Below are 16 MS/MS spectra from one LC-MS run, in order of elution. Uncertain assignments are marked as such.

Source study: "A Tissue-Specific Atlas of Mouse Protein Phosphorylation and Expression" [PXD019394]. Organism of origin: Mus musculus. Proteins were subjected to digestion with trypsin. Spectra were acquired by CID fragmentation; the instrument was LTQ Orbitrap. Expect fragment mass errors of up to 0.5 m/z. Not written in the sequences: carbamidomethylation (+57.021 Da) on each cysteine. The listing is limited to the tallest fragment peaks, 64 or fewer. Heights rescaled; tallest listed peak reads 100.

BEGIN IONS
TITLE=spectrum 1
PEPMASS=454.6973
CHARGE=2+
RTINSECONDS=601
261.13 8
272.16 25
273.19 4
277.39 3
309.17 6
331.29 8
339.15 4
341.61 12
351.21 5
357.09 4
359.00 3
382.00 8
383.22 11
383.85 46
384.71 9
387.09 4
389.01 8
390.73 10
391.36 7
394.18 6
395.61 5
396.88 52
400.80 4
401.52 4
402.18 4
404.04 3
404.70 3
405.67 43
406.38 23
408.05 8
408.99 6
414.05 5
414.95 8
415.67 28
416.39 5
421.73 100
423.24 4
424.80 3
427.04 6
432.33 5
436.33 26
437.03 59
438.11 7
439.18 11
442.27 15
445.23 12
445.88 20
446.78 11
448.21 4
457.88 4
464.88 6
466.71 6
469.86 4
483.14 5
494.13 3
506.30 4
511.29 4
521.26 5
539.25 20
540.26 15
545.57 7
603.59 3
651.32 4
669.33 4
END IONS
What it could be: {"[Gln->pyro-Glu]-QKETS[Phospho]PR": "tentative, 55%", "other": "tentative, 45%"}
Precursor neutral mass: 907.380 Da
Explained peaks:
y2+: 272.16
b3-H2O+: 351.21
precursor-H3PO4++: 405.67
y3+: 439.18
y4-H3PO4+: 442.27
precursor-H2O++: 445.88
b5-H3PO4+: 539.25
y5+: 669.33

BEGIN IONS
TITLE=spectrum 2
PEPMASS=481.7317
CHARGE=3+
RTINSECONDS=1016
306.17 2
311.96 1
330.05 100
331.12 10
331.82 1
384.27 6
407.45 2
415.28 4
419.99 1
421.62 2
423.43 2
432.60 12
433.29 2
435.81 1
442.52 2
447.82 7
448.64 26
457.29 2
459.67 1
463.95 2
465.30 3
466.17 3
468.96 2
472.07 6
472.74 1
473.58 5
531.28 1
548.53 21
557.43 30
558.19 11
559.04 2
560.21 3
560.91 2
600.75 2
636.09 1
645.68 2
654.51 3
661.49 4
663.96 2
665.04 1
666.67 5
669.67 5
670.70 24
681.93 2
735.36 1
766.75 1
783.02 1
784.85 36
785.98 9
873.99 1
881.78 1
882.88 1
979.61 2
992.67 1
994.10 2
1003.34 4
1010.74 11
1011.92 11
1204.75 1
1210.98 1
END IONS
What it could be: unassigned
Precursor neutral mass: 1442.173 Da

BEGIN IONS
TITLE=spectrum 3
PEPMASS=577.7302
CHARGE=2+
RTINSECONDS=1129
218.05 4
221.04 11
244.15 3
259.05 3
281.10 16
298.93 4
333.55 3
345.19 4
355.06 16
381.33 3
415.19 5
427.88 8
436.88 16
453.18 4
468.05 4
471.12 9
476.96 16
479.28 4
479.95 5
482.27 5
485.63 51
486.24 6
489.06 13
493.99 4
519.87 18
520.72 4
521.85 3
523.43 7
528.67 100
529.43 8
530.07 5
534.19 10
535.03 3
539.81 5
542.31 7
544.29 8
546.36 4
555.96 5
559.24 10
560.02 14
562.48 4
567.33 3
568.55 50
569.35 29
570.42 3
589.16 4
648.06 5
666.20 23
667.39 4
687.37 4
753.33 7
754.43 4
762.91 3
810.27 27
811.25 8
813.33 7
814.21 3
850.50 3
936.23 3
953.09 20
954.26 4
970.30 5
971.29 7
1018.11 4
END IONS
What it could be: {"SPCGSPTGS[Phospho]PK": "confident, 98%"}
Precursor mass error: -1.4 ppm | Protein: E3 ubiquitin-protein ligase CBL-B (Cblb, Q3TTA7) | Precursor neutral mass: 1153.446 Da
Explained peaks:
y2+: 244.15
b3+: 345.19
y9-H3PO4++: 436.88
y4+: 468.05
y5-H3PO4+ or b5-H2O+: 471.12
y9++: 485.63
b5+: 489.06
precursor-H3PO4++: 528.67
y10++: 534.19
precursor-H2O++: 568.55
y6+: 666.20
y6+ isotope: 667.39
b7+: 687.37
y7+: 753.33
y7+ isotope: 754.43
y8+: 810.27
y8+ isotope: 811.25
b9-H3PO4+: 813.33
b9-H3PO4+ isotope: 814.21
y9+: 970.30

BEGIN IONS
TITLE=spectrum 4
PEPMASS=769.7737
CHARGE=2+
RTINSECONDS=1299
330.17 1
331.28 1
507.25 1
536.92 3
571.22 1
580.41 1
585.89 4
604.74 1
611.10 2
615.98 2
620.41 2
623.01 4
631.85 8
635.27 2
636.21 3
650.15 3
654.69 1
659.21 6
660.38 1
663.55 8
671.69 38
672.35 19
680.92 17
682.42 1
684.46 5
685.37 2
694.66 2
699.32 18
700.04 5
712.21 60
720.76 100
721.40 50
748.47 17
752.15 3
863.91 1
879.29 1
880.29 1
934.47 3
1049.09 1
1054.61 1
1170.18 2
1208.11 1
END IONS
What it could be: unidentified
Precursor neutral mass: 1537.533 Da

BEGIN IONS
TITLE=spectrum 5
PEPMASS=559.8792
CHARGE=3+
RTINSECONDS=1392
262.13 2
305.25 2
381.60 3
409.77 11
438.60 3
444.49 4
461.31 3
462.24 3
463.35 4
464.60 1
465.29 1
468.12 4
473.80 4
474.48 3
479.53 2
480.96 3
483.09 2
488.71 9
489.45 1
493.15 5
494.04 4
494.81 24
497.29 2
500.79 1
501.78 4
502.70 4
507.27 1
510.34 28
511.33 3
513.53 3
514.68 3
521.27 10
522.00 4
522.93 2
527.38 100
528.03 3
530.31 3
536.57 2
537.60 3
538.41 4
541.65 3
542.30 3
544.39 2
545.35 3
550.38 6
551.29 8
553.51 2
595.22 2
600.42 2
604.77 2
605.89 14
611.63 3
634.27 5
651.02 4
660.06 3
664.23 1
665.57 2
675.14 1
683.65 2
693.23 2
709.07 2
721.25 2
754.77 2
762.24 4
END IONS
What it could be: {"S[Phospho]GSRPQS[Phospho]PSGDAESR": "leaning, 65%", "SGS[Phospho]RPQS[Phospho]PSGDAESR": "doubtful, 35%"}
The site of the modification is ambiguous.
Protein: Kelch repeat and BTB domain-containing protein 11 (Kbtbd11, Q8BNW9) | Precursor neutral mass: 1676.616 Da
Explained peaks (first sequence):
y2+: 262.13
b7-H3PO4++: 381.60
y8++: 409.77
y4+: 462.24
b4+: 468.12
b9-H3PO4++: 473.80
precursor-H3PO4+++: 527.38
b10++: 551.29
y11++: 605.89
y6+: 634.27
b7-H3PO4+: 762.24

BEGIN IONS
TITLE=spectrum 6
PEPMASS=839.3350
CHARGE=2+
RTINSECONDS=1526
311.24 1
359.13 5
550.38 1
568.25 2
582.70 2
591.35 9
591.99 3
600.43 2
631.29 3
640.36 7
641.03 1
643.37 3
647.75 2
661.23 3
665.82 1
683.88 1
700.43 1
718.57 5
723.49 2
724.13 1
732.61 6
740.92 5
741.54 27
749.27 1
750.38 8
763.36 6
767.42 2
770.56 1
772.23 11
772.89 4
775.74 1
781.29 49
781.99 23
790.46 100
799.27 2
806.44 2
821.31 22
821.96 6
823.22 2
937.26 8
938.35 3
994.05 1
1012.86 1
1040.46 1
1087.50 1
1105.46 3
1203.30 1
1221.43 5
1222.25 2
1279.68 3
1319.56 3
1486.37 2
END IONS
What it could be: {"SGSS[Phospho]PGLRDGSGT[Phospho]PSR": "leaning, 80%", "SGS[Phospho]SPGLRDGSGT[Phospho]PSR": "doubtful, 10%"}
The site of the modification is ambiguous.
Protein: Serine/arginine repetitive matrix protein 2 (Srrm2, Q8BTI8) | Precursor neutral mass: 1676.655 Da
Explained peaks (first sequence):
y3+: 359.13
b7-H3PO4+: 568.25
y11-H2O++: 582.70
y12-H3PO4++: 591.35
y12-H2O++: 631.29
y12++: 640.36
y7-H3PO4+: 643.37
y14-H3PO4++: 718.57
y7+: 741.54
precursor-H3PO4++: 790.46
b9+: 937.26
b9+ isotope: 938.35
b12-H3PO4+: 1040.46
b13-H3PO4+: 1221.43
b13-H3PO4+ isotope: 1222.25
y12+: 1279.68
b13+: 1319.56

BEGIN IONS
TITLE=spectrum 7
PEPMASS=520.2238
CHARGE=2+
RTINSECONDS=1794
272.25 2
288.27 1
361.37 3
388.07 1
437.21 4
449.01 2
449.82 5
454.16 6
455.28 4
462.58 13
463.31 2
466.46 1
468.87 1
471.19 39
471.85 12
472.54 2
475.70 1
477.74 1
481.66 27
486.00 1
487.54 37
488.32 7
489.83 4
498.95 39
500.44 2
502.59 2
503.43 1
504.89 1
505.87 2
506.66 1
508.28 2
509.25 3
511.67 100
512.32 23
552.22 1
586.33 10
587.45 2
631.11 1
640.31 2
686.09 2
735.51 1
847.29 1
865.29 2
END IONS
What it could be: unidentified
Precursor neutral mass: 1038.433 Da

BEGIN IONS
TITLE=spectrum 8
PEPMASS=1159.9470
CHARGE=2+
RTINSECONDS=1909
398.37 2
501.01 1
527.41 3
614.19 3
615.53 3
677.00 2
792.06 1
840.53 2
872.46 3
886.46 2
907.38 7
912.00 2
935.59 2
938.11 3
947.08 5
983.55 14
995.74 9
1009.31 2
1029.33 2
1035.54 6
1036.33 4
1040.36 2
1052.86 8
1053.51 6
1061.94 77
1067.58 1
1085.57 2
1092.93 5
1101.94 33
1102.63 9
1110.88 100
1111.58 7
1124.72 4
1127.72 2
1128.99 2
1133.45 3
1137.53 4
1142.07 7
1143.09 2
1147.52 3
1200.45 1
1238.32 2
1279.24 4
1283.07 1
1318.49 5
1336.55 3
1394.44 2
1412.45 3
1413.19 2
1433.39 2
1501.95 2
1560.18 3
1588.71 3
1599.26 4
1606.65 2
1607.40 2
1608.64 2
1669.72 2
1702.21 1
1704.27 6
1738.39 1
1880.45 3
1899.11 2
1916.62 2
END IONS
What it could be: {"TEARS[Phospho]S[Phospho]DEENGPPSSPDLDR": "fairly confident, 90%", "T[Phospho]EARSS[Phospho]DEENGPPSSPDLDR": "doubtful, 5%"}
The site of the modification is ambiguous.
Precursor mass error: +2.5 ppm | Protein: Proline-rich AKT1 substrate 1 (Akt1s1, Q9D1F4) | Precursor neutral mass: 2317.879 Da
Explained peaks (first sequence):
b5-H3PO4+: 527.41
y8+: 886.46
b7+: 907.38
b8-H3PO4+: 938.11
y9+: 983.55
y18-H3PO4++: 995.74
y17++: 1009.31
y10+: 1040.36
precursor-H3PO4++: 1110.88
b11-H3PO4+: 1238.32
b10+: 1279.24
b11-H2O+: 1318.49
b11+: 1336.55
y13-H2O+: 1394.44
y13+: 1412.45
b12+: 1433.39
b15-H3PO4+: 1606.65
b17+: 1916.62

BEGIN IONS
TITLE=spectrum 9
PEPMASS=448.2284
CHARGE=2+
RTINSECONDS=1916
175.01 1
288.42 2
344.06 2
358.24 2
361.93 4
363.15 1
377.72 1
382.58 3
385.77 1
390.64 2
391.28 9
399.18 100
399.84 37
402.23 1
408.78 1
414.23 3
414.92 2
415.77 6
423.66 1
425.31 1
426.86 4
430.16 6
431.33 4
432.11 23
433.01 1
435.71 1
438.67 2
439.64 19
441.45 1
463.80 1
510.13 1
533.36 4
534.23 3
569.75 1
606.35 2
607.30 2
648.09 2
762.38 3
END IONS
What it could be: no reliable match
Precursor neutral mass: 894.442 Da

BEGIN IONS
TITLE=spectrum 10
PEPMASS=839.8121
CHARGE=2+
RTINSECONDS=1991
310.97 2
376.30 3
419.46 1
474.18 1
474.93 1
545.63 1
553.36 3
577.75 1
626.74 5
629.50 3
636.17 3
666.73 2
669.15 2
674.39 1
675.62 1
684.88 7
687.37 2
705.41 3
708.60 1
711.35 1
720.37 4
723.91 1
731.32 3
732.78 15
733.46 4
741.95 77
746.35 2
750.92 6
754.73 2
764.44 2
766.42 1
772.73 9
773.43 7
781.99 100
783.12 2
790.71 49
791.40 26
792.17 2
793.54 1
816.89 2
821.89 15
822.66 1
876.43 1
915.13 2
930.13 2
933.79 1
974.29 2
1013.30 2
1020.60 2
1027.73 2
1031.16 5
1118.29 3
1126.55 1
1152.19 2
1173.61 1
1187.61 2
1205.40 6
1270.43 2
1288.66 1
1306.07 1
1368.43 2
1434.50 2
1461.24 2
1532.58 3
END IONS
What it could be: {"FYYSSGSS[Phospho]S[Phospho]PTHAK": "leaning, 70%", "FYYSSGS[Phospho]SS[Phospho]PTHAK": "doubtful, 25%"}
The site of the modification is ambiguous.
Protein: Claudin-11 (Cldn11, Q60771) | Precursor neutral mass: 1677.610 Da
Explained peaks (first sequence):
y5+: 553.36
y12++: 684.88
b6+: 705.41
y6+: 720.37
b12++: 731.32
a7+: 764.44
precursor-H3PO4++: 790.71
y8-H3PO4+: 876.43
y9-H2O+: 1013.30
y10-H3PO4+: 1020.60
y10+: 1118.29
y11-H2O+: 1187.61
y12-H3PO4+: 1270.43
b13-H3PO4+: 1434.50
b13+: 1532.58

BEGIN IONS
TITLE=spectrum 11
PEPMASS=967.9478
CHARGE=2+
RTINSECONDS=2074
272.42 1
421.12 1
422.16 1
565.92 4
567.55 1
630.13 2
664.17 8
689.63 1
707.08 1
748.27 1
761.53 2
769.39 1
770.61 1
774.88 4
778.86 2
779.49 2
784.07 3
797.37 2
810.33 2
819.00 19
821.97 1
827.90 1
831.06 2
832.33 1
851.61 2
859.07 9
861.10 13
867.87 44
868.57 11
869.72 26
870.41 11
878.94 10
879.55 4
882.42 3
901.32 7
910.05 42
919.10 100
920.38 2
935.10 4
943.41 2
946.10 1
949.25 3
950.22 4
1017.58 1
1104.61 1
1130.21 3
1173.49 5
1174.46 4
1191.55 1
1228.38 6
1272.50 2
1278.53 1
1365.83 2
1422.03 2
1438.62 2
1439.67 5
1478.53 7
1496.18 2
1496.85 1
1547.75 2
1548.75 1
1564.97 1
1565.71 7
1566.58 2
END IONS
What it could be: {"TVPAAGPLPGRSS[Phospho]PAGS[Phospho]PR": "confident, 98%"}
Precursor mass error: -0.1 ppm | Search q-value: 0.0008 | Protein: non-specific serine/threonine protein kinase (Pak6, B2RWY1) | Precursor neutral mass: 1933.881 Da
Explained peaks:
y6+: 664.17
y15-H2O++: 774.88
y17-H3PO4++: 819.00
y17-H2O++: 859.07
b10+: 861.10
y17++: 867.87
y18-H3PO4++: 868.57
y8-NH3+: 901.32
precursor-H3PO4++: 919.10
b13-H3PO4+: 1173.49
b13-H3PO4+ isotope: 1174.46
y11+: 1228.38
b15+: 1439.67
b17-H3PO4+: 1565.71

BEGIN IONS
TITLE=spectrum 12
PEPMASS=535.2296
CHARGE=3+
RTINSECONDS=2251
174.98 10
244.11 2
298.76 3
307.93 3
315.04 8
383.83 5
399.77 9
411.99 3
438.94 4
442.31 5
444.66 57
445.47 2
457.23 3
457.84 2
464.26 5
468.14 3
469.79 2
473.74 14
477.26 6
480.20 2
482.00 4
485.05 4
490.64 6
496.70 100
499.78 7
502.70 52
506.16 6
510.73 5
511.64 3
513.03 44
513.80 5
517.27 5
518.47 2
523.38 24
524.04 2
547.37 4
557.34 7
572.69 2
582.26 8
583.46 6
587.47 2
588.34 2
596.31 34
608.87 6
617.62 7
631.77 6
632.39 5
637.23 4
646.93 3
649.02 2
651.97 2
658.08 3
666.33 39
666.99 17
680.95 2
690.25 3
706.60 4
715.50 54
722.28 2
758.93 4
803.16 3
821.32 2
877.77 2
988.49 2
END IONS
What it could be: {"SSS[Phospho]AS[Phospho]PELKDGLPR": "fairly confident, 90%"}
Precursor mass error: -1.4 ppm | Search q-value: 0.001 | Protein: Serine/arginine repetitive matrix protein 2 (Srrm2, Q8BTI8) | Precursor neutral mass: 1602.667 Da
Explained peaks:
y1+ or b2+: 174.98
b3-H3PO4+: 244.11
b4-H3PO4+: 315.04
y7++: 399.77
y4+: 442.31
y8++: 464.26
y13-H3PO4+++: 473.74
b5-H3PO4+: 482.00
precursor-H3PO4+++: 502.70
y9++: 513.03
y10-H3PO4++: 547.37
y5+: 557.34
y10++: 596.31
b12-H3PO4++: 617.62
y11++: 631.77
b13-H3PO4++ or y12-H3PO4++: 666.33
b12++: 666.99
y12++ or b13++: 715.50
y13++: 758.93
b8-H3PO4+: 821.32

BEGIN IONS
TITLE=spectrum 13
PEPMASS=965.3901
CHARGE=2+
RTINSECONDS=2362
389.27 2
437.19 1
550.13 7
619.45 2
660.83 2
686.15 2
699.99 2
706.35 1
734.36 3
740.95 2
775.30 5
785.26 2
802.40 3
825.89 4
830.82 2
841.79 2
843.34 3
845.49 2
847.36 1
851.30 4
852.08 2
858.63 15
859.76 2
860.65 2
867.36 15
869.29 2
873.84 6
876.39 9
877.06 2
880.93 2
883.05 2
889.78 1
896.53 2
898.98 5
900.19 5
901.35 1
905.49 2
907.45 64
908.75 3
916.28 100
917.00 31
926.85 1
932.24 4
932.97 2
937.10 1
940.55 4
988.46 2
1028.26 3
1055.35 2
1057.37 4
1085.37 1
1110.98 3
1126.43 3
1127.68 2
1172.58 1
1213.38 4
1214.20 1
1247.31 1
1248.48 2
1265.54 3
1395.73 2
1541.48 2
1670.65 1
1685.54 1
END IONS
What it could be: {"LDHALS[Phospho]SPSS[Phospho]PCEEIK": "leaning, 65%", "LDHALSS[Phospho]PSS[Phospho]PCEEIK": "doubtful, 30%"}
The site of the modification is ambiguous.
Protein: Phytanoyl-CoA hydroxylase-interacting protein-like (Phyhipl, Q8BGT8) | Precursor neutral mass: 1928.766 Da
Explained peaks (first sequence):
b5+: 550.13
b7-H3PO4+: 706.35
y6+: 775.30
y14-H3PO4++: 802.40
b15-H3PO4++: 843.34
y14++: 851.30
y15++: 908.75
precursor-H3PO4++: 916.28
y9-H3PO4+: 1028.26
b10-H3PO4+: 1057.37
y9+: 1126.43
y10+: 1213.38
y10+ isotope: 1214.20
y12-H3PO4+: 1395.73
b13+: 1541.48
b15-H3PO4+: 1685.54

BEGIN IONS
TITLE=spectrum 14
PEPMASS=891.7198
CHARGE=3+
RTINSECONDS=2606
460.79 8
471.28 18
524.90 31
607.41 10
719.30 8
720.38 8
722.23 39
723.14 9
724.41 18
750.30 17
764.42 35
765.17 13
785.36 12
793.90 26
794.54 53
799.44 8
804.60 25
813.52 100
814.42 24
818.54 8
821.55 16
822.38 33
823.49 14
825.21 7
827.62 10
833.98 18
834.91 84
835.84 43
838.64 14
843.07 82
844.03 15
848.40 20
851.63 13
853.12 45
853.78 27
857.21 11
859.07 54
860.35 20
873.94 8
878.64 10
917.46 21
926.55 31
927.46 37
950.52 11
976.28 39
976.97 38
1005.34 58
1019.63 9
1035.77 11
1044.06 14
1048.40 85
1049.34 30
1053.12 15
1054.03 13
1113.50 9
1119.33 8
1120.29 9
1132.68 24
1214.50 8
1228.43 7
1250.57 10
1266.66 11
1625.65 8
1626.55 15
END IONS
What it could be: {"SRS[Phospho]PVDSPVPASM[Oxidation]FAPEPSS[Phospho]PGAAR": "tentative, 60%", "SRS[Phospho]PVDSPVPASM[Oxidation]FAPEPS[Phospho]SPGAAR": "doubtful, 15%", "SRSPVDS[Phospho]PVPASM[Oxidation]FAPEPSS[Phospho]PGAAR": "doubtful, 5%", "S[Phospho]RSPVDSPVPASM[Oxidation]FAPEPSS[Phospho]PGAAR": "doubtful, 5%", "other": "doubtful, 15%"}
The site of the modification is ambiguous.
Protein: GTP-binding protein 1 (Gtpbp1, O08582) | Precursor neutral mass: 2672.138 Da
Explained peaks (first sequence):
y5+: 471.28
y10++: 524.90
b5+: 607.41
b6+: 722.23
b6+ isotope: 723.14
y8-H3PO4+: 724.41
b15-H3PO4++: 764.42
b15++: 813.52
y8+: 822.38
y8+ isotope: 823.49
y16++: 834.91
precursor-H3PO4+++: 859.07
b17-H2O++: 917.46
b17++: 926.55
y19-H3PO4++: 927.46
y10-H3PO4+: 950.52
y19++: 976.28
b9+: 1005.34
y10+: 1048.40
y10+ isotope: 1049.34
b20-H3PO4++: 1053.12
y11+: 1119.33
b23++: 1214.50
y12+: 1266.66
b15+: 1625.65

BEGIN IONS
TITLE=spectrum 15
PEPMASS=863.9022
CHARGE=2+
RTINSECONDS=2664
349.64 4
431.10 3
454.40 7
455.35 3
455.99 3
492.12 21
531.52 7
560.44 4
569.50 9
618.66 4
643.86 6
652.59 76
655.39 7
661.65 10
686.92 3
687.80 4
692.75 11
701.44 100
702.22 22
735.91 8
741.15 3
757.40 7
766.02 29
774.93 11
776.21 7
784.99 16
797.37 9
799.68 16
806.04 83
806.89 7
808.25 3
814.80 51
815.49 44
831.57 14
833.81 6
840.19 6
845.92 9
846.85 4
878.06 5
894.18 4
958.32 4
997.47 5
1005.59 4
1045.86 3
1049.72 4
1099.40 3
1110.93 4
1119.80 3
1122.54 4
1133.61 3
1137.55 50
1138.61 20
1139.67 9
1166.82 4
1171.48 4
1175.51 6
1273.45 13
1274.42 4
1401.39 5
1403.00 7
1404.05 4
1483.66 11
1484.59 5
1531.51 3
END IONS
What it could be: {"ASS[Phospho]PS[Phospho]PPGRLYPLPK": "confident, 99%"}
Precursor mass error: +0.4 ppm | Protein: EZH inhibitory protein (Ezhip, B1B0V2) | Precursor neutral mass: 1725.790 Da
Explained peaks:
y4+: 454.40
y4+ isotope: 455.35
b5-H3PO4+: 492.12
y10++: 569.50
y12-H3PO4++ or y11++: 652.59
y12++: 701.44
y13-H3PO4++: 735.91
b7-H2O+: 766.02
y13++: 784.99
precursor-H3PO4++: 814.80
b9+: 997.47
y10+: 1137.55
y10+ isotope: 1138.61
b11-H3PO4+: 1175.51
b11+: 1273.45
b11+ isotope: 1274.42
b13+: 1483.66
b13+ isotope: 1484.59

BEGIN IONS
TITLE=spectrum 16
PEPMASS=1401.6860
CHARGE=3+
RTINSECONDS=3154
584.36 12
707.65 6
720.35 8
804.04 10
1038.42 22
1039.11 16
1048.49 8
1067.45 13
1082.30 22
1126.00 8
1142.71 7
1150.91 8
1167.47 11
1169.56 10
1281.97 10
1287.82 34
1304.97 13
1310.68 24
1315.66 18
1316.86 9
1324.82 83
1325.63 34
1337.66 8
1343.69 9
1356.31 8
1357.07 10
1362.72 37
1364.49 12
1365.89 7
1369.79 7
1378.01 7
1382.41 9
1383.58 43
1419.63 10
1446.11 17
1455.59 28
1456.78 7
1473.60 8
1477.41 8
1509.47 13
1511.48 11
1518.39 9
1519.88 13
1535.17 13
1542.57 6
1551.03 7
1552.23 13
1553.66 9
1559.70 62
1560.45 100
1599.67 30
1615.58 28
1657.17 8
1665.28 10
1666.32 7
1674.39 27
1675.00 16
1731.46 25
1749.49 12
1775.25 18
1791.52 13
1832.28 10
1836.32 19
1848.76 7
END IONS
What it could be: none found
Precursor neutral mass: 4202.036 Da